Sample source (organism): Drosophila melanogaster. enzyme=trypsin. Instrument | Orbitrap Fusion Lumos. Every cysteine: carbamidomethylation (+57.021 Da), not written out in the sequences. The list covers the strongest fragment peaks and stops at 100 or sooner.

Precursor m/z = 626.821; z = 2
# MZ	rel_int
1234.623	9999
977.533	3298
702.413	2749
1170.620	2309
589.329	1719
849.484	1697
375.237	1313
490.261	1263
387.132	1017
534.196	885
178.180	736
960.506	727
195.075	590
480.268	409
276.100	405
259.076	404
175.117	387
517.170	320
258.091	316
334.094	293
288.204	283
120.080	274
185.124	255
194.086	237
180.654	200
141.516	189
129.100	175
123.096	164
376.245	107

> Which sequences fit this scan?
QM[+15.9949]QFLVDSIR (0.99)

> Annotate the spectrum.
175.117 y1 +R | 288.204 y2 +I | 375.237 y3 +S | 490.261 y4 +D | 589.329 y5 +V | 702.413 y6 +L | 849.484 y7 +F | 977.533 y8 +Q | 276.100 b2 +QM[+15.9949] | 960.506 y8-NH3 | 480.268 y8-H2O++ | 258.091 b2-H2O | 259.076 b2-NH3 | 387.132 b3-NH3 | 534.196 b4-NH3 | 120.080 imm F

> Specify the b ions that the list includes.
b2.

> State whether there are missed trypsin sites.
Missed cleavages: none.

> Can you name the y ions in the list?
y1, y2, y3, y4, y5, y6, y7 and y8.

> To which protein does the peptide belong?
Transcription factor Adf-1 (Adf1, P05552), residues 95 to 104.